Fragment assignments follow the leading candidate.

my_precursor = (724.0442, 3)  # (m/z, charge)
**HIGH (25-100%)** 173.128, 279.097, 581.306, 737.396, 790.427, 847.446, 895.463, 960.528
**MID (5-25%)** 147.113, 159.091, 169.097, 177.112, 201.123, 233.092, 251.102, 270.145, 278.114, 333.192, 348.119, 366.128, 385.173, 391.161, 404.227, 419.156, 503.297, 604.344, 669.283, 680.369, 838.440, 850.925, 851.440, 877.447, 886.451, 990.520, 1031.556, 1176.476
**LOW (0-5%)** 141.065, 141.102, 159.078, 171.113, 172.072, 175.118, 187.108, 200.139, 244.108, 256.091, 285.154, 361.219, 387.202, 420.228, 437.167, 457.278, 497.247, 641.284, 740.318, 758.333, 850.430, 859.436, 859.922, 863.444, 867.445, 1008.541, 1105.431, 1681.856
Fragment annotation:
mz,ion
895.46,y9
581.31,y5
173.13,a2
737.40,y7
201.12,b2
877.45,y9-H2O
838.44,y8
680.37,y6
867.45,b9-H2O
361.22,y3
1008.54,y10
175.12,y1
285.15,GNI internal
Rank 1: TVGNIGTEIYNLGTGVGYSVR (strong, 90%)
Modified residues: none
Elemental formula: C95H152N26O32
Monoisotopic mass: 2169.1066 Da
Error: +1.9 ppm
Backbone bonds with an ion: 9 of 20
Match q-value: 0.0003
Observed mass: 2169.111 Da
Order taken from the database: T1-V2, G3-N11, G17-Y18, S19-V20

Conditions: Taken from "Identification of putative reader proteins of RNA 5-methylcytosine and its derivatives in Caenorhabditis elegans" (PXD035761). The sample comes from Caenorhabditis elegans. Conditions of this sample: material: whole worm lysate, RNA bait pulldown; time: gravid adult; medium: NGM plates with E. coli HB101. Enzyme: trypsin. Acquired on Q Exactive. Processing: isotope clusters collapsed and converted to charge 1; other peaks left as measured.